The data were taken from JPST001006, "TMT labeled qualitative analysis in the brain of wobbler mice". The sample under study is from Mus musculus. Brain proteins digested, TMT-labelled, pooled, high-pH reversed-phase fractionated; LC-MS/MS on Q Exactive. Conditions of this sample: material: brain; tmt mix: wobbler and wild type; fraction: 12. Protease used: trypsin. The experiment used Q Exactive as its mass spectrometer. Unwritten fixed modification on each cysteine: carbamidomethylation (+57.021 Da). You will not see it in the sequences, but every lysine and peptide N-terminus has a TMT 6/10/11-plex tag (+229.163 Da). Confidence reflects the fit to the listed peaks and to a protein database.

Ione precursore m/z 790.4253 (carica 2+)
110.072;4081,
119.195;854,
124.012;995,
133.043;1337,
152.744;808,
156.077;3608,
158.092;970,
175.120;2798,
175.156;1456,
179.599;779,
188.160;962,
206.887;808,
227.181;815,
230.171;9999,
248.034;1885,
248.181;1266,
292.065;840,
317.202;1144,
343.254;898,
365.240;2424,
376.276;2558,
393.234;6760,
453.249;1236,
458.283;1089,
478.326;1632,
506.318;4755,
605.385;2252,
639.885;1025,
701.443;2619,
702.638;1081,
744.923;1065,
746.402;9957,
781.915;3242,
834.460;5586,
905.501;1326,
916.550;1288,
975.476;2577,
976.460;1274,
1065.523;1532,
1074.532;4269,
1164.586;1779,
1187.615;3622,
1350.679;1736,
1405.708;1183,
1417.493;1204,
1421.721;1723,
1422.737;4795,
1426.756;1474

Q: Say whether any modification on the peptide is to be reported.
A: No, none to report.

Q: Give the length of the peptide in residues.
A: 12 amino acid residues.

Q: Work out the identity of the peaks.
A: 133.043 (Imm-C(cam)) | 158.092 (y(1)-NH3) | 175.120 (y(1)) | 230.171 (intact tag) | 365.240 (a(1)) | 393.234 (b(1)) | 478.326 (a(2)) | 506.318 (b(2)) | 605.385 (b(3)) | 746.402 (y(7)) | 781.915 (precursor-NH3++) | 834.460 (b(5)) | 905.501 (b(6)) | 975.476 (y(9)) | 1065.523 (b(7)) | 1074.532 (y(10)) | 1164.586 (b(8)) | 1187.615 (y(11)) | 1405.708 (b(11))

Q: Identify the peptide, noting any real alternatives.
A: YLVNDACVLAGR
Confidence: 99%
Close rivals: none

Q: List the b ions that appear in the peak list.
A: b1, b2, b3, b5, b6, b7, b8 and b11.

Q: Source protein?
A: Adenylyltransferase and sulfurtransferase MOCS3 (Mocs3, A2BDX3), residues 187 to 198.

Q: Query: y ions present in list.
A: y1, y7, y9, y10 and y11.

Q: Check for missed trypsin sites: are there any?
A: Count: 0.